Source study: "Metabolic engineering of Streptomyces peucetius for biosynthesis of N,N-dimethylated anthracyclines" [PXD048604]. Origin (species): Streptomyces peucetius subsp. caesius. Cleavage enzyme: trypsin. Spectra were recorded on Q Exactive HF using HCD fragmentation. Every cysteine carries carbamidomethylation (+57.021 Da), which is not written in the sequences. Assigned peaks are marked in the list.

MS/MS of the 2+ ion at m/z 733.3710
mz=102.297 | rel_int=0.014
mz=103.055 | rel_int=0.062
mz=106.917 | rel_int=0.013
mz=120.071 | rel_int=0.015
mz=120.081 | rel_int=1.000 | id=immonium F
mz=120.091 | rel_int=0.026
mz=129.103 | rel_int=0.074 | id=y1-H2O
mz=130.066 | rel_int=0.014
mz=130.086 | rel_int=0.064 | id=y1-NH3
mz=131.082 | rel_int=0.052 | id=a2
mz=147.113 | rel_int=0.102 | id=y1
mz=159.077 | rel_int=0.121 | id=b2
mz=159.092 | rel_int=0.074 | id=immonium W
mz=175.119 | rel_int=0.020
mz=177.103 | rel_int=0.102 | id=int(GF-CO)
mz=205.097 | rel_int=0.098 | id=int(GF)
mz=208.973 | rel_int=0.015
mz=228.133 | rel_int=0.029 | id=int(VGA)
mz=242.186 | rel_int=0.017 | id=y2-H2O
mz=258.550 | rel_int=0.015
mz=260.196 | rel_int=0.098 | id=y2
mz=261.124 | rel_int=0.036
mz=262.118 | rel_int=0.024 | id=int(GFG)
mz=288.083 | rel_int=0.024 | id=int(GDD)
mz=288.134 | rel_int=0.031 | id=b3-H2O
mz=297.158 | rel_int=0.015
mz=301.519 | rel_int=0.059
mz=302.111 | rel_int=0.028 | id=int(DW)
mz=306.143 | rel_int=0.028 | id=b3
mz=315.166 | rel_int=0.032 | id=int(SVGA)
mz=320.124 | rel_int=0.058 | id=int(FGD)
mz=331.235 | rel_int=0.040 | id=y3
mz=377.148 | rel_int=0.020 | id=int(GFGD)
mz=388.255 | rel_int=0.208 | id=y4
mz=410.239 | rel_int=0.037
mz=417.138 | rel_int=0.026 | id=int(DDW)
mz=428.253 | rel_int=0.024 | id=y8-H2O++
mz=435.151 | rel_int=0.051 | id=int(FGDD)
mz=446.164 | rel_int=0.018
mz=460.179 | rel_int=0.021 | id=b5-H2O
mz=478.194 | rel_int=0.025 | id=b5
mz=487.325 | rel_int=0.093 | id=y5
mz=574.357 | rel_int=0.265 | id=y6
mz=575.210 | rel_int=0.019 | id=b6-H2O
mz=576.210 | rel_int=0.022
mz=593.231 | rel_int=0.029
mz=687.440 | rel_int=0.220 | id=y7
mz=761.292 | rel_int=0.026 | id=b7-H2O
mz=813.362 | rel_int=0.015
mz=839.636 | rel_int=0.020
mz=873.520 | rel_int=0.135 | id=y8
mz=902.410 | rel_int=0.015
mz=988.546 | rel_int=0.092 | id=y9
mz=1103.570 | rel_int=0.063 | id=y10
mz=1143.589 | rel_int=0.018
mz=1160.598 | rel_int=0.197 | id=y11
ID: TGFGDDWLSVGALK
Certainty: 0.99
Other candidates: none
PTMs: none; Elemental formula: C67H100N16O21; Monoisotopic mass: 1464.7249 Da; Cleavages seen: 12 of 13; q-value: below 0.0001; Organism: Streptomyces peucetius; Measured neutral mass: 1464.727 Da; Residues the ladder does not order: T1-G2